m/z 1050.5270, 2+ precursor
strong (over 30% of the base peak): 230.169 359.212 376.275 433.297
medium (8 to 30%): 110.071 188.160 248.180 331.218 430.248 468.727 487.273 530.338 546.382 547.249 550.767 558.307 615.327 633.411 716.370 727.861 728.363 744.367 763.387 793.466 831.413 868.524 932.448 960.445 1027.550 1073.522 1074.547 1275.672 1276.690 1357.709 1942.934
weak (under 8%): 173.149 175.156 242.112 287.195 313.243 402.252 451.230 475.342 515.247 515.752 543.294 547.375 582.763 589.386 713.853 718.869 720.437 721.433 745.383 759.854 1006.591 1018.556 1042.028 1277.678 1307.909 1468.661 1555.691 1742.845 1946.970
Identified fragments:
376.28: y1
433.30: y2
546.38: y3
633.41: y4
720.44: y5
1027.55: y7
359.21: b1
430.25: b2
487.27: b3
558.31: b4
615.33: b5
744.37: b6
960.45: b8
1073.52: b9
331.22: a1
402.25: a2
932.45: a8
1042.03: precursor-NH3++
230.17: whole tag
Peptide call: [TMT6plex]-EAGAGESEIC[Carbamidomethyl]FSSLGK[TMT6plex], high
Chemical formula: C84[13C]8H148N20[15N]2O31S | Calculated mass: 2099.0611 Da | Error: -10.3 ppm | Share of listed intensity explained: 51% | Bonds covered: 13 of 15 | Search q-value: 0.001 | Protein: Little elongation complex subunit 1 (Ice1, E9Q286) | Taxon: Mus musculus | Measured neutral mass: 2099.039 Da | Order not shown by the fragments: S7-E8, C10-F11

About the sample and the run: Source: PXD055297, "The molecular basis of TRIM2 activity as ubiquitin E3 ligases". Species listed for the study: Homo sapiens and Mus musculus. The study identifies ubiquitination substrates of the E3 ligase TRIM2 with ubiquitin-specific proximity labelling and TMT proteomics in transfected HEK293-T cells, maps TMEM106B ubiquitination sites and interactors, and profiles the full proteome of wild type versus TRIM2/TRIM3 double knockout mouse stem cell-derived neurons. Experimental condition: method: TMT isobaric labelling, high pH reversed-phase fractionation, nanoLC-MS/MS DDA; fraction: fraction 10. Protein digestion was performed with trypsin. Dissociation method: HCD.